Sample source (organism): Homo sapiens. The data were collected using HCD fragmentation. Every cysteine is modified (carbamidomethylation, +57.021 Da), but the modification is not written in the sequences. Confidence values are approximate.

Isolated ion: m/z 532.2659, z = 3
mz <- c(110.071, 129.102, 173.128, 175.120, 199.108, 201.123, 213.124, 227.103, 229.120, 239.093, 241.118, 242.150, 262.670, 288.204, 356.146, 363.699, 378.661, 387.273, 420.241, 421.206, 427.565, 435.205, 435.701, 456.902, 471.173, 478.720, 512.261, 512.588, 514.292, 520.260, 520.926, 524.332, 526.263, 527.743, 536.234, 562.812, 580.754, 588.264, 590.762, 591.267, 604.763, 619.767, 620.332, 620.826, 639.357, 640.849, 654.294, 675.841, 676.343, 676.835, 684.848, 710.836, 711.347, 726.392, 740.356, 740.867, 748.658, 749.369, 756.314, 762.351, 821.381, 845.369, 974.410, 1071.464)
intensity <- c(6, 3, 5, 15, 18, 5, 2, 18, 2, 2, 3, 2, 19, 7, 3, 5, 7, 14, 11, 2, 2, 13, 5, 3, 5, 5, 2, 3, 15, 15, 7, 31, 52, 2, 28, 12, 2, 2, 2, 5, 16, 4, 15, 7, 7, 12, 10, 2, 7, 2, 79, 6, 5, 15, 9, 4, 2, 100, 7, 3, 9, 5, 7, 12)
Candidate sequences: {"PEQ(+0.98)DREISDHVLR": 0.99}
Modifications: deamidation on Q3 | Elemental formula: C66H107N21O25 | Theoretical neutral mass: 1593.7747 Da | Share of listed intensity explained: 79% | Bonds covered: 11 of 12 | Taxon: Homo sapiens | Precursor neutral mass: 1593.776 Da | Order taken from the database: R5-E6
Fragment annotation: 175.120 = y1, 288.204 = y2, 387.273 = y3, 524.332 = y4, 262.670 = y4++, 639.357 = y5, 726.392 = y6, 363.699 = y6++, 420.241 = y7++, 562.812 = y9++, 620.332 = y10++, 684.848 = y11++, 456.902 = y11+++, 749.369 = y12++, 227.103 = b2, 356.146 = b3, 471.173 = b4, 756.314 = b6, 378.661 = b6++, 435.205 = b7++, 478.720 = b8++, 1071.464 = b9, 536.234 = b9++, 604.763 = b10++, 654.294 = b11++, 710.836 = b12++, 675.841 = y11-H2O++, 740.356 = y12-H2O++, 199.108 = a2, 526.263 = p-H2O+++, 173.128 = internal IS-CO, 201.123 = internal IS, 110.071 = immonium H